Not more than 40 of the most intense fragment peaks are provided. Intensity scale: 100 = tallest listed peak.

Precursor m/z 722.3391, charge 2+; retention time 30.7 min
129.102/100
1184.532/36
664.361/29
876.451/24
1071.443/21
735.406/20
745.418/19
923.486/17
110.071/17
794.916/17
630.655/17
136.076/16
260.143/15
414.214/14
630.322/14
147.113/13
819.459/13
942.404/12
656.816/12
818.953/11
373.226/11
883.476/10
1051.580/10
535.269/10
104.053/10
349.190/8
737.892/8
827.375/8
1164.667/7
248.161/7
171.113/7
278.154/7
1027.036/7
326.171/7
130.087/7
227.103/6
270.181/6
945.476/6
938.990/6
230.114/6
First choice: MKLEDYEWAMK
Confidence: 99%
PTMs: none
Formula: C65H98N14O19S2
Precursor mass error: +4.3 ppm
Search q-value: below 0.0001
Protein: Metal-dependent phosphohydrolase HD sub domain protein (Celly_1627, F0RAA7)
Protein positions: 328-338
Taxon: Cellulophaga lytica
Precursor neutral mass: 1442.664 Da
Residues whose order the peaks leave open: Y6-E7
Fragment ions: imm M at 104.053; y1-H2O at 129.102; y1-NH3 at 130.087; imm Y at 136.076; y1 at 147.113; b2 at 260.143; y2 at 278.154; y3 at 349.190; b3 at 373.226; y4 at 535.269; y10++ at 656.816; y6 at 827.375; y7 at 942.404; y8 at 1071.443; y9 at 1184.532
Another precursor seems to contribute: LGTQEFPEVLKSTPGVYATK/3 at m/z 722.39, with b2 at 171.113; y2 at 248.161; y7 at 735.406; y9 at 923.486; y10 at 1051.580; y11 at 1164.667

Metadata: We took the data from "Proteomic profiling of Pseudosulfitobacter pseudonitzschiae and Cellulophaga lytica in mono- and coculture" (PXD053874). The study's record names Cellulophaga lytica and Pseudosulfitobacter pseudonitzschiae. Sample conditions: material: cells from agar colonies; medium: RMAR agar (1.2% agar). Proteins were cut into peptides with trypsin. Mass spectrometer: Orbitrap Exploris 480. Fragmentation method: HCD.